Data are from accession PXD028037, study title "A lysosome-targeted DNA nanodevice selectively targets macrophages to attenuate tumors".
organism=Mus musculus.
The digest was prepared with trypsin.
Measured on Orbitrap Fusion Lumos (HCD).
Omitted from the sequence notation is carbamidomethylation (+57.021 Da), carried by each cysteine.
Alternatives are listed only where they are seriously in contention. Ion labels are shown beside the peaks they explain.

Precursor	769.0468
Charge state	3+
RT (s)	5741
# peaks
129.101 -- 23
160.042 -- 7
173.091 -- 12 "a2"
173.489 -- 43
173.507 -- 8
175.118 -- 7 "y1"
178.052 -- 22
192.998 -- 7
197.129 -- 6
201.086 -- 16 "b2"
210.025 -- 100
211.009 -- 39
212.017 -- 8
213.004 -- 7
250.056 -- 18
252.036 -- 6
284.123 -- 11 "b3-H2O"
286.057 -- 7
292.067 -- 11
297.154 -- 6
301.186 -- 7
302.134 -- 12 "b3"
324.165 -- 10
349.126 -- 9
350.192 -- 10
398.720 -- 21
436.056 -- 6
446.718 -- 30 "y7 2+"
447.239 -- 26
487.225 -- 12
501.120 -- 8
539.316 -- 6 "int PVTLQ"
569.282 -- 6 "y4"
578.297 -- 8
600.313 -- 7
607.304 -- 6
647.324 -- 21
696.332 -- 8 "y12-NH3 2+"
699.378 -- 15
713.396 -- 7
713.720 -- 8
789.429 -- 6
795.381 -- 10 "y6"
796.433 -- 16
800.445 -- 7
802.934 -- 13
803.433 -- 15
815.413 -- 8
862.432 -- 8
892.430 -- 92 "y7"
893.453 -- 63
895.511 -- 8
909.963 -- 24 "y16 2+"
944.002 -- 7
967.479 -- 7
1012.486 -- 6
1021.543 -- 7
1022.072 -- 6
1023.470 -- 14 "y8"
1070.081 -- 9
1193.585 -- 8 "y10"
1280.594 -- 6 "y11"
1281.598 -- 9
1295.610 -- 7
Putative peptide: AETANPVTLQSGLMPPEHQER (firm, 99%)
PTMs: none
Calculated monoisotopic mass: 2304.1168 Da
Precursor mass error: +0.7 ppm
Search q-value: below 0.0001
From protein: Membrane-spanning 4-domains, subfamily A, member 4A (Ms4a4a, A0A087WRT7)
Position in protein: 209-229
Organism: Mus musculus